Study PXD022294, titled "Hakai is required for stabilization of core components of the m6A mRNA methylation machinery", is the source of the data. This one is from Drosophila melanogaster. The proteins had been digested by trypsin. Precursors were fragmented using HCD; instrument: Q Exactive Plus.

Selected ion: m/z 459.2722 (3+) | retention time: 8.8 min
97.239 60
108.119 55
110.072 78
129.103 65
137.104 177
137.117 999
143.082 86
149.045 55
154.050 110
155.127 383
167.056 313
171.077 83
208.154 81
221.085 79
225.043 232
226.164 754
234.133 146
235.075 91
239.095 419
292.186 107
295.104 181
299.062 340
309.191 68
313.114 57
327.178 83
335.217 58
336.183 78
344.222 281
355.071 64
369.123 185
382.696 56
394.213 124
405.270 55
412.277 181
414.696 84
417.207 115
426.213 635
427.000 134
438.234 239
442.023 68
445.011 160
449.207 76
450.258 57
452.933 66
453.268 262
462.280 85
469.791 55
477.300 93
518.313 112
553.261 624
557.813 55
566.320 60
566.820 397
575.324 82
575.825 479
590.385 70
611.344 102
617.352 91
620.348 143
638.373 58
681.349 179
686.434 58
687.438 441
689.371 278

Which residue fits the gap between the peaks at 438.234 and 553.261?
Peak-to-peak difference 115.027; matches aspartate (D), residue mass 115.027.

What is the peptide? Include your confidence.
R[+10.0083]AAEDK[+8.0142]PLK[+8.0142]DAK[+8.0142]
Confidence: 99%

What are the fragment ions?
155.127,y1
226.164,y2
477.300,y4
590.385,y5
687.438,y6
344.222,y6++
412.277,y7++
469.791,y8++
309.191,b3
438.234,b4
553.261,b5
689.371,b6
450.258,b8++
518.313,b9++
575.825,b10++
611.344,b11++
137.117,y1-H2O
208.154,y2-H2O
335.217,y6-H2O++
336.183,b6-H2O++
566.820,b10-H2O++
453.268,prec-H2O+++
143.082,int AA
462.280,int DK[+8.0142]PL

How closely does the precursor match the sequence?
The expected m/z is 459.2713, making the error +2.0 ppm.

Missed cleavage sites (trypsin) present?
No site was missed.

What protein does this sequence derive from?
Adenosylhomocysteinase-like 1 (AhcyL1, Q9VZX9), residues 127 to 138.

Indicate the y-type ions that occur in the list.
y1, y2, y4, y5, y6, y7 and y8.